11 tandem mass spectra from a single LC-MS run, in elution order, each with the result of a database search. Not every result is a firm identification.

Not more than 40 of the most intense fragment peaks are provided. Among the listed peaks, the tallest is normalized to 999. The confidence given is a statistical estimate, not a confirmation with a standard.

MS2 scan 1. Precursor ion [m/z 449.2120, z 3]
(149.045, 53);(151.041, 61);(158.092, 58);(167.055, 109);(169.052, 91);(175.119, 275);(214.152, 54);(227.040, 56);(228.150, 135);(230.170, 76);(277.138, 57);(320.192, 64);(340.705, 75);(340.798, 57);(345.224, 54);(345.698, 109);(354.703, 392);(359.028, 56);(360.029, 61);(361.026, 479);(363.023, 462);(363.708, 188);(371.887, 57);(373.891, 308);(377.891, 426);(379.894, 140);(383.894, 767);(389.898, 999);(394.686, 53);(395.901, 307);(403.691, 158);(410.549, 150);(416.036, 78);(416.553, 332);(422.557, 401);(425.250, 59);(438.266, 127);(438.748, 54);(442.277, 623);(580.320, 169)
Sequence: [TMT6plex]-S[Phospho]RPSS[Phospho]PAVR
Estimated confidence: 0.95
Modifications: a TMT 6/10/11-plex tag on the N-terminus, phosphorylation on S1 and phosphorylation on S5
Theoretical neutral mass: 1344.6155 Da
Precursor mass error: -1.0 ppm
Backbone bonds with an ion: 4 of 8
Peak labels: 158.092 (y1-NH3), 175.119 (y1), 228.150 (b2-H3PO4++), 230.170 (intact tag), 277.138 (b2++), 320.192 (b4-H3PO4++), 345.224 (y3), 403.691 (b5-H3PO4++), 416.553 (parent-H3PO4+++), 425.250 (y4-NH3), 442.277 (y4)

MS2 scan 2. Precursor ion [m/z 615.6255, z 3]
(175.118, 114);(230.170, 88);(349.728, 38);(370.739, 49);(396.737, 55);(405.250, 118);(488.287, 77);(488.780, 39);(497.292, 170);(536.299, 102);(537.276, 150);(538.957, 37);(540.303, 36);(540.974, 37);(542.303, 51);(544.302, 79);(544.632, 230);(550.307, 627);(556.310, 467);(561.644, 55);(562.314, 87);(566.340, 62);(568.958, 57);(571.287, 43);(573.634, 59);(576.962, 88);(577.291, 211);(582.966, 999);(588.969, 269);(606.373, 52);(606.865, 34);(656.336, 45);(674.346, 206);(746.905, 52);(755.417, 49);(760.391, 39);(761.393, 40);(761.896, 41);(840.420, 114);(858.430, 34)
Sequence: [TMT6plex]-TRPRS[Phospho]PS[Phospho]PVSSER
Estimated confidence: 0.85
Modifications: a TMT 6/10/11-plex tag on the N-terminus, phosphorylation on S5 and phosphorylation on S7
Theoretical neutral mass: 1843.8546 Da
Precursor mass error: +0.0 ppm
Backbone bonds with an ion: 4 of 12
Peak labels: 175.118 (y1), 230.170 (intact tag), 370.739 (b4++), 405.250 (b5-H3PO4++), 537.276 (b7-H3PO4++), 577.291 (y5), 582.966 (parent-H3PO4+++), 656.336 (y6-H2O), 674.346 (y6), 840.420 (y8-H3PO4)

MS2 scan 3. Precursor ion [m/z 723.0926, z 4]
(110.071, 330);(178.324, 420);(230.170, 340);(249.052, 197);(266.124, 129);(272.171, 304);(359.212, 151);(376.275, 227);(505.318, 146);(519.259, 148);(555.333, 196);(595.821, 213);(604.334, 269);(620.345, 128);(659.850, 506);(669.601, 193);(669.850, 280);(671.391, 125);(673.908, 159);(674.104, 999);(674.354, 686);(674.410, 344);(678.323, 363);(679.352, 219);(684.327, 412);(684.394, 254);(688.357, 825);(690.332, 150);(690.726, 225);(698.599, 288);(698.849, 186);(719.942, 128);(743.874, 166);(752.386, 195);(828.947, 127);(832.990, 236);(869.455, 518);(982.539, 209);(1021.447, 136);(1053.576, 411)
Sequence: [TMT6plex]-EPVQGEIAHQPLQPTGPSS[Phospho]RES[Phospho]R
Estimated confidence: 0.25
Competing matches: [TMT6plex]-EPVQGEIAHQPLQPTGPS[Phospho]SRES[Phospho]R 0.20; [TMT6plex]-EPVQGEIAHQPLQPTGPS[Phospho]S[Phospho]RESR 0.20; [TMT6plex]-EPVQGEIAHQPLQPT[Phospho]GPSSRES[Phospho]R 0.10
Peak labels, assuming the first: 110.071 (imm. H), 230.170 (intact tag), 359.212 (b1), 555.333 (b3), 595.821 (b9++), 659.850 (b10++), 698.599 (parent-H3PO4++++), 698.849 (parent-H3PO4++++ iso1), 828.947 (b13++), 869.455 (b6), 982.539 (b7), 1053.576 (b8)

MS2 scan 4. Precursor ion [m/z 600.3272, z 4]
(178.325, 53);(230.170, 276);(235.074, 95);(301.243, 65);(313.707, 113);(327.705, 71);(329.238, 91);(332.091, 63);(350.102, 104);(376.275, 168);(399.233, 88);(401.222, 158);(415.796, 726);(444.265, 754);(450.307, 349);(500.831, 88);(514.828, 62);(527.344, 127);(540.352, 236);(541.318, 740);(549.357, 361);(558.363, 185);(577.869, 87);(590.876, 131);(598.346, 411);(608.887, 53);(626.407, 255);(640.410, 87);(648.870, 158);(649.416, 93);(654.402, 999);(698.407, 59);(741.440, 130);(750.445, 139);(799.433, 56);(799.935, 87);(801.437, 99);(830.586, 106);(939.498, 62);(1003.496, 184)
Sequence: [TMT6plex]-VDPIM[Oxidation]SDVTPTS[Phospho]PK[TMT6plex]K[TMT6plex]
Estimated confidence: 0.98
Modifications: a TMT 6/10/11-plex tag on the N-terminus, oxidation on M5, phosphorylation on S12, a TMT 6/10/11-plex tag on K14 and a TMT 6/10/11-plex tag on K15
Theoretical neutral mass: 2397.2835 Da
Precursor mass error: -1.6 ppm
Backbone bonds with an ion: 10 of 14
Peak labels: 230.170 (intact tag), 235.074 (internal M[Oxidation]S), 301.243 (a1), 329.238 (b1), 332.091 (internal M[Oxidation]SD-H2O), 350.102 (internal M[Oxidation]SD), 376.275 (y1), 399.233 (y6+++), 415.796 (y3++), 444.265 (b2), 450.307 (y4-H3PO4++), 500.831 (y5-H3PO4++), 541.318 (b3), 549.357 (y6-H3PO4++), 598.346 (y6++), 626.407 (a4), 648.870 (y7++), 649.416 (y8-H3PO4++), 654.402 (b4), 698.407 (y8++), 750.445 (y10-H3PO4++), 799.433 (y10++), 799.935 (y10++ iso1), 801.437 (b5), 830.586 (y3), 939.498 (b7-CH4SO), 1003.496 (b7)

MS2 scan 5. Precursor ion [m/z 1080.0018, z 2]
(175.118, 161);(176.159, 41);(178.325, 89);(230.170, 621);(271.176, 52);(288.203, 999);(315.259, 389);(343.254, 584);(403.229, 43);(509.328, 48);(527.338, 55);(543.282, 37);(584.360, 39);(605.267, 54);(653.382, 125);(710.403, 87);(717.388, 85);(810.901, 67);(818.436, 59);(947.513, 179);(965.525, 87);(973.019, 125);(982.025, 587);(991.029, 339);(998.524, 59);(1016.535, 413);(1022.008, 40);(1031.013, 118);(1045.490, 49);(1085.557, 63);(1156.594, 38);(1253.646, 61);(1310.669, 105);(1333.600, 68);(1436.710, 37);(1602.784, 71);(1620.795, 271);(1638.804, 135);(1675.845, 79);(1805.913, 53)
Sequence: [TMT6plex]-LPSGS[Phospho]GPAS[Phospho]PTTGSAVDIR
Estimated confidence: 0.98
Modifications: a TMT 6/10/11-plex tag on the N-terminus, phosphorylation on S5 and phosphorylation on S9
Theoretical neutral mass: 2157.9911 Da
Precursor mass error: -1.0 ppm
Backbone bonds with an ion: 9 of 18
Peak labels: 175.118 (y1), 230.170 (intact tag), 271.176 (y2-NH3), 288.203 (y2), 315.259 (a1), 343.254 (b1), 403.229 (y3), 509.328 (b3-H2O), 527.338 (b3), 543.282 (y11-H3PO4++), 584.360 (b4), 653.382 (b5-H3PO4), 710.403 (b6-H3PO4), 717.388 (y7), 818.436 (y8), 998.524 (y10-H2O), 1016.535 (y10), 1031.013 (parent-H3PO4++), 1045.490 (b9-H3PO4), 1085.557 (y11-H3PO4), 1156.594 (y12-H3PO4), 1253.646 (y13-H3PO4), 1310.669 (y14-H3PO4)

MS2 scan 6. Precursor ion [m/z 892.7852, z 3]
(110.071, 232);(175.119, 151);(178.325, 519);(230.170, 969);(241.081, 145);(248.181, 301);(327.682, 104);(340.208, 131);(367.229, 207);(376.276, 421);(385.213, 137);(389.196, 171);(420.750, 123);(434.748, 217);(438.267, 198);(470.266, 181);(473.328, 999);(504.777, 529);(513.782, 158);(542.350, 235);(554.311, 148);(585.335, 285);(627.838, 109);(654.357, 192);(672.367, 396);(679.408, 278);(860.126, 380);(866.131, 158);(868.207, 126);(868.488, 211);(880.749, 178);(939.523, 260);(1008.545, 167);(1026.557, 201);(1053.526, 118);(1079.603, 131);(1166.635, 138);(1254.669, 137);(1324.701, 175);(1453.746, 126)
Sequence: [TMT6plex]-HAFSPVASVESASGETLHS[Phospho]PK[TMT6plex]
Estimated confidence: 0.99
Modifications: a TMT 6/10/11-plex tag on the N-terminus, phosphorylation on S19 and a TMT 6/10/11-plex tag on K21
Theoretical neutral mass: 2675.3362 Da
Precursor mass error: -0.9 ppm
Backbone bonds with an ion: 12 of 20
Peak labels: 110.071 (imm. H), 230.170 (intact tag), 327.682 (b4-H2O++), 340.208 (y4-H3PO4++), 367.229 (b1), 376.276 (y1), 385.213 (b5++), 389.196 (y4++), 434.748 (b6++), 438.267 (b2), 470.266 (b7++), 473.328 (y2), 504.777 (b8-H2O++), 513.782 (b8++), 542.350 (y3-H3PO4), 554.311 (b9-H2O++), 585.335 (b3), 627.838 (b10++), 654.357 (b4-H2O), 672.367 (b4), 679.408 (y4-H3PO4), 860.126 (parent-H3PO4+++), 868.488 (b6), 939.523 (b7), 1008.545 (b8-H2O), 1026.557 (b8), 1053.526 (b19-H3PO4++), 1079.603 (y8-H3PO4), 1166.635 (y9-H3PO4), 1254.669 (b10), 1324.701 (y11-H3PO4), 1453.746 (y12-H3PO4)

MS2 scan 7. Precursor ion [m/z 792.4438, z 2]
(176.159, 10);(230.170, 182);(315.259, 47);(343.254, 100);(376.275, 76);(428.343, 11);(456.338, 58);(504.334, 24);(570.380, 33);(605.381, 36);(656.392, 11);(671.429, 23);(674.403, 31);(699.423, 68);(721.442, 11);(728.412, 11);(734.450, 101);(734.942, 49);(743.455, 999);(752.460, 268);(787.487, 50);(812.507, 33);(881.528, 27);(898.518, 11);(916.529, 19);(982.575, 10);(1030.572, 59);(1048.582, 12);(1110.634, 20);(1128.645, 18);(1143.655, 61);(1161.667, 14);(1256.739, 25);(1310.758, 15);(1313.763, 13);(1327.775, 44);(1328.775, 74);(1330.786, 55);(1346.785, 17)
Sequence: [TMT6plex]-LINELS[Phospho]TQK[TMT6plex]
Estimated confidence: 0.98
Modifications: a TMT 6/10/11-plex tag on the N-terminus, phosphorylation on S6 and a TMT 6/10/11-plex tag on K9
Theoretical neutral mass: 1582.8737 Da
Precursor mass error: -0.4 ppm
Backbone bonds with an ion: 8 of 8
Peak labels: 230.170 (intact tag), 315.259 (a1), 343.254 (b1), 376.275 (y1), 428.343 (a2), 456.338 (b2), 504.334 (y2), 570.380 (b3), 605.381 (y3), 671.429 (a4), 674.403 (y4-H3PO4), 699.423 (b4), 743.455 (parent-H3PO4++), 787.487 (y5-H3PO4), 812.507 (b5), 881.528 (b6-H3PO4), 916.529 (y6-H3PO4), 982.575 (b7-H3PO4), 1030.572 (y7-H3PO4), 1110.634 (b8-H3PO4), 1143.655 (y8-H3PO4)

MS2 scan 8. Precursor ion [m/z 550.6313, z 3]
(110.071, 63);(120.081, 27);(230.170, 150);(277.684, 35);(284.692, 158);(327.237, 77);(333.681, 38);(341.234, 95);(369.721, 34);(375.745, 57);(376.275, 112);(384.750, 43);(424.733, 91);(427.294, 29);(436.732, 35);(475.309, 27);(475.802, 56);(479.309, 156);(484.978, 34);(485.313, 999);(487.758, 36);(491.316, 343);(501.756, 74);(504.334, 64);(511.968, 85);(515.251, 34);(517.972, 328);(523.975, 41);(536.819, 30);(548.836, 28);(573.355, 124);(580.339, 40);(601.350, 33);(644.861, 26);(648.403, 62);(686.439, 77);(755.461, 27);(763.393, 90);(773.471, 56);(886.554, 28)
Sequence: [TMT6plex]-RLS[Phospho]LSLS[Phospho]QK[TMT6plex]
Estimated confidence: 0.98
Modifications: a TMT 6/10/11-plex tag on the N-terminus, phosphorylation on S3, phosphorylation on S7 and a TMT 6/10/11-plex tag on K9
Theoretical neutral mass: 1648.8720 Da
Precursor mass error: +0.0 ppm
Backbone bonds with an ion: 3 of 8
Peak labels: 230.170 (intact tag), 284.692 (b3-H3PO4++), 333.681 (b3++), 341.234 (b4-H3PO4++), 376.275 (y1), 384.750 (b5-H3PO4++), 424.733 (b5-H2O++), 504.334 (y2), 517.972 (parent-H3PO4+++), 573.355 (y3-H3PO4), 686.439 (y4-H3PO4), 773.471 (y5-H3PO4), 886.554 (y6-H3PO4)

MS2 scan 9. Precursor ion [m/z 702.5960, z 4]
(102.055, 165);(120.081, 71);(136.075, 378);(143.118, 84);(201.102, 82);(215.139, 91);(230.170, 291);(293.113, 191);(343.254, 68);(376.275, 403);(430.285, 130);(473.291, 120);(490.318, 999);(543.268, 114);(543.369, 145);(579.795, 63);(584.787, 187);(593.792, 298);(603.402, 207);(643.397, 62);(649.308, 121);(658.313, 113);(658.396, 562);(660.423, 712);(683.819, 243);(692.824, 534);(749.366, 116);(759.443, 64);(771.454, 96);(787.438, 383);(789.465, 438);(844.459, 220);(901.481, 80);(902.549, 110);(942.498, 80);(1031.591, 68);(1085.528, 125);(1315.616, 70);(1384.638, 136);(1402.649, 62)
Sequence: [TMT6plex]-LSLDEGGS[Phospho]DTESLYEIEGLNK[TMT6plex]
Estimated confidence: 0.95
Modifications: a TMT 6/10/11-plex tag on the N-terminus, phosphorylation on S8 and a TMT 6/10/11-plex tag on K21
Theoretical neutral mass: 2806.3567 Da
Precursor mass error: -0.6 ppm
Backbone bonds with an ion: 14 of 20
Peak labels: 102.055 (imm. E), 136.075 (imm. Y), 230.170 (intact tag), 293.113 (internal YE), 343.254 (b1), 376.275 (y1), 430.285 (b2), 473.291 (y2-NH3), 490.318 (y2), 543.369 (b3), 603.402 (y3), 643.397 (y4-NH3), 658.396 (b4), 660.423 (y4), 759.443 (a5), 771.454 (y5-H2O), 787.438 (b5), 789.465 (y5), 844.459 (b6), 901.481 (b7), 902.549 (y6), 1031.591 (y7), 1085.528 (b9-H3PO4), 1315.616 (b11-H3PO4), 1402.649 (b12-H3PO4)

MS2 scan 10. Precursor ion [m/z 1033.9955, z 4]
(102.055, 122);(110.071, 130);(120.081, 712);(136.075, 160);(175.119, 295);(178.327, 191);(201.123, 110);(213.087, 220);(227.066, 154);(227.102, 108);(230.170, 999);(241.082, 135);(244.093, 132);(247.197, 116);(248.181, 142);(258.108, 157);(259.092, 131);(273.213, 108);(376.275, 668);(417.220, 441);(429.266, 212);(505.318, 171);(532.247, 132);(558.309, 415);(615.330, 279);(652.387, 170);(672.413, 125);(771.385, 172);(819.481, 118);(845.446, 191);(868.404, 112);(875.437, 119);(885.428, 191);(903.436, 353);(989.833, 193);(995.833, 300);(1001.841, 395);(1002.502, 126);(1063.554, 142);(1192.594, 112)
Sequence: [TMT6plex]-AGAEGSSNVFS[Phospho]MFDQTQIQEFK[TMT6plex]EAFTVIDQNR
Estimated confidence: 0.60
Competing matches: [TMT6plex]-AGAEGSSNVFSMFDQT[Phospho]QIQEFK[TMT6plex]EAFTVIDQNR 0.25
Peak labels, assuming the first: 102.055 (imm. E), 120.081 (imm. F), 175.119 (y1), 201.123 (internal TV), 230.170 (intact tag), 244.093 (internal DQ), 258.108 (internal QE), 273.213 (a1), 417.220 (y3), 429.266 (b3), 532.247 (y4), 558.309 (b4), 615.330 (b5), 771.385 (b7-H2O), 845.446 (y7), 875.437 (a8), 885.428 (b8-H2O), 903.436 (b8), 1002.502 (b9), 1063.554 (y9), 1192.594 (y10)

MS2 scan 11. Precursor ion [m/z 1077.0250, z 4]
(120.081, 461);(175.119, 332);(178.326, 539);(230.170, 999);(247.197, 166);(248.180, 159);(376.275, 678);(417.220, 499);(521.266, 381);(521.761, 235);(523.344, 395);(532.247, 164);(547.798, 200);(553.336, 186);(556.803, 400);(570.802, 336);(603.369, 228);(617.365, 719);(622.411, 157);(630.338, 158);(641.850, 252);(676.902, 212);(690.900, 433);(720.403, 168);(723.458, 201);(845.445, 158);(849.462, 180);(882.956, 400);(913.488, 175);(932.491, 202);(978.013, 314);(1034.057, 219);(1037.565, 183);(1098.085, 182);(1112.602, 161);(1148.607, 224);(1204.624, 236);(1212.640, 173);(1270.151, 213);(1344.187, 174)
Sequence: [TMT6plex]-RAGAEGS[Phospho]SNVFSM[Oxidation]FDQTQIQEFK[TMT6plex]EAFTVIDQNR
Estimated confidence: 0.50
Competing matches: [TMT6plex]-RAGAEGSS[Phospho]NVFSM[Oxidation]FDQTQIQEFK[TMT6plex]EAFTVIDQNR 0.40
Peak labels, assuming the first: 120.081 (imm. F), 175.119 (y1), 230.170 (intact tag), 417.220 (y3), 521.266 (b9-H3PO4++), 532.247 (y4), 570.802 (b10-H3PO4++), 845.445 (y7), 913.488 (y13++), 1034.057 (y15++), 1098.085 (y16++), 1148.607 (y17++), 1212.640 (y18++), 1270.151 (y19++)

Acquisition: Taxonomy: Mus musculus. Experimental condition: strain: C57BL/6J; material: quadriceps muscle; extract: TiO2 phosphopeptide enrichment (acetyl-lysine flow-through); sex: female; mixed groups: young, aged, aged + Corylin, pooled reference. Proteins were cut into peptides with trypsin. Run on Orbitrap Fusion Lumos.